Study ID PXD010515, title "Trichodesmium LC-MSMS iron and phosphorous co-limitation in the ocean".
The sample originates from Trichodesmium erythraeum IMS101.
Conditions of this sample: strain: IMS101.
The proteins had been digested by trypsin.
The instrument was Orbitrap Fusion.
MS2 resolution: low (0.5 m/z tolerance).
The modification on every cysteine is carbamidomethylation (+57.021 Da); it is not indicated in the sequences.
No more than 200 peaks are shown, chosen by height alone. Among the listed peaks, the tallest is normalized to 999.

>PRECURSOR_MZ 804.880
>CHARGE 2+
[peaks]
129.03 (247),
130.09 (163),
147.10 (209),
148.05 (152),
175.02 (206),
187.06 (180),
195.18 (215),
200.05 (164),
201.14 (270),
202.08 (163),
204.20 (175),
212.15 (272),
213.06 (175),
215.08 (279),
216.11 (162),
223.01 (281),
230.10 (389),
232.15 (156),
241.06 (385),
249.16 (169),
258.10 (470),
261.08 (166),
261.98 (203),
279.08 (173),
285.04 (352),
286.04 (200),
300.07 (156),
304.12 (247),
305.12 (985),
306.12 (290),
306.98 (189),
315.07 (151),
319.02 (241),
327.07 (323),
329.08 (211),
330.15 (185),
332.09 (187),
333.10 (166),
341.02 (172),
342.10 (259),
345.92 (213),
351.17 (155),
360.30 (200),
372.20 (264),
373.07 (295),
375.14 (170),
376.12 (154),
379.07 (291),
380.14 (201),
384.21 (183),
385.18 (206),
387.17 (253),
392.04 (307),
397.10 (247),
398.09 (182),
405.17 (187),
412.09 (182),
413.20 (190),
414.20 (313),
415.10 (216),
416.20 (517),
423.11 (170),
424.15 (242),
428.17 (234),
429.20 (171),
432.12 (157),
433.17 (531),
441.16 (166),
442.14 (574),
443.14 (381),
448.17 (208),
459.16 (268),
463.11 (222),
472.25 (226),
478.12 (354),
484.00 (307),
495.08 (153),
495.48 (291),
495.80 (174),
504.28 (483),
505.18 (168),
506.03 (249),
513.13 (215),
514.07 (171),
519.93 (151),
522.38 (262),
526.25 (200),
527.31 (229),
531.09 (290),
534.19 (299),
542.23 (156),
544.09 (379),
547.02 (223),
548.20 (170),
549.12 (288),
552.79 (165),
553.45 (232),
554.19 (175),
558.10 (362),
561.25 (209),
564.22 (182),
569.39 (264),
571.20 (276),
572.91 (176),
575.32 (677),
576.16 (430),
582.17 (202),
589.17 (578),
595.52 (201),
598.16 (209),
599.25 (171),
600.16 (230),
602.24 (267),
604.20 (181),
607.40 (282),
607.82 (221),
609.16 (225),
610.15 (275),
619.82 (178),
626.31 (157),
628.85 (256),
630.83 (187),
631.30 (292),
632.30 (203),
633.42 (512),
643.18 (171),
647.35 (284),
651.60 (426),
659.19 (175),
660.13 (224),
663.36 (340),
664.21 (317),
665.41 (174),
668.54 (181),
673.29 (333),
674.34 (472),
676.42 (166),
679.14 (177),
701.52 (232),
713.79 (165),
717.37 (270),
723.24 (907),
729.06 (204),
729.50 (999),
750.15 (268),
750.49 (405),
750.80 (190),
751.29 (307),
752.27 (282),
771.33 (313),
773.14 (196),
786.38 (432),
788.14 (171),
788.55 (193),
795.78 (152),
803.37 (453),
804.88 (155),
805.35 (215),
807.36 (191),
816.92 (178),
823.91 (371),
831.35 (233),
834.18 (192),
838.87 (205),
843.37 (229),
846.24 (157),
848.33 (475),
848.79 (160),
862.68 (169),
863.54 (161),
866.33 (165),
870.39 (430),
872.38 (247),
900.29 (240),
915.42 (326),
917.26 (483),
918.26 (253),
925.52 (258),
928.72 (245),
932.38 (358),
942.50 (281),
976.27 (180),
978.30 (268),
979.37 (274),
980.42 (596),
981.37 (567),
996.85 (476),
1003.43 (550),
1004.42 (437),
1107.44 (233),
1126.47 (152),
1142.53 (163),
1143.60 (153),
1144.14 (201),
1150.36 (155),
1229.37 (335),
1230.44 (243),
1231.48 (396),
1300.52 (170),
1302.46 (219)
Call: QESNFAEEVAAQTGK
Confidence: 99%
PTMs: none | Elemental formula: C67H105N19O27 | Calculated mass: 1607.7427 Da | Cleavages seen: 10 of 14 | From protein: Elongation factor Ts (tsf, Q116Q3) | Observed mass: 1607.745 Da | Order not shown by the fragments: Q1-E2, S3-N4, T13-G14
Explained peaks: 147.10 y1, 305.12 y3, 433.17 y4, 504.28 y5, 575.32 y6, 674.34 y7, 932.38 y9, 1003.43 y10, 258.10 b2, 459.16 b4, 129.03 y1-H2O, 187.06 y2-NH3, 241.06 b2-NH3, 327.07 b3-H2O, 441.16 b4-H2O, 442.14 b4-NH3, 589.17 b5-NH3, 659.19 b6-H2O, 660.13 b6-NH3, 230.10 a2, 505.18 y5 isotope, 1004.42 y10 isotope